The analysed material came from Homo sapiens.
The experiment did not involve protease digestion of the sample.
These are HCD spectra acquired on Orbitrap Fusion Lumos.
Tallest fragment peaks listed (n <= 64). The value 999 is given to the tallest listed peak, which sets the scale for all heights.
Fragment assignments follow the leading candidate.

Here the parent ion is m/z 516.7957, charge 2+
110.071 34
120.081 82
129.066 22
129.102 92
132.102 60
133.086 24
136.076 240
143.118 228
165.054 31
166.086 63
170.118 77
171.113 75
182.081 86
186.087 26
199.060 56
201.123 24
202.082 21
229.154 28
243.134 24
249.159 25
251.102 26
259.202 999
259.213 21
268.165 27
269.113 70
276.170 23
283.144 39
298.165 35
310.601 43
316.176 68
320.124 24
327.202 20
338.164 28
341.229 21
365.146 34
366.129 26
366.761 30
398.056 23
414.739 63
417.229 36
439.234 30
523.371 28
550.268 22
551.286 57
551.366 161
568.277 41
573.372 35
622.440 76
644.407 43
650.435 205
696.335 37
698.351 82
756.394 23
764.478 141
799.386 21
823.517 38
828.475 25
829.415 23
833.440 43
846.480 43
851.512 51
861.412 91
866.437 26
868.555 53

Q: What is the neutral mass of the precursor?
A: Neutral mass: 1031.577 Da; formula: (m/z − 1.00728) × 2.

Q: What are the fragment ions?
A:
imm. Y 136.076
b6 650.435
b5 551.366
b7 764.478
y1 182.081
a6 622.440
y2 269.113
b8 851.512
a8 823.517
y3-18 365.146
a5 523.371
y2-18 251.102
y3-17 366.129
b3 341.229
int. LVN 327.202

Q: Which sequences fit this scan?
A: ARLPLVNSY
Confidence: 99%
Other candidates: none
Further peaks fit a co-eluting peptide: AVYFKEQF (2+), giving y1 166.086, b2 171.113, y4 551.286, y5 698.351, y6 861.412, b7 866.437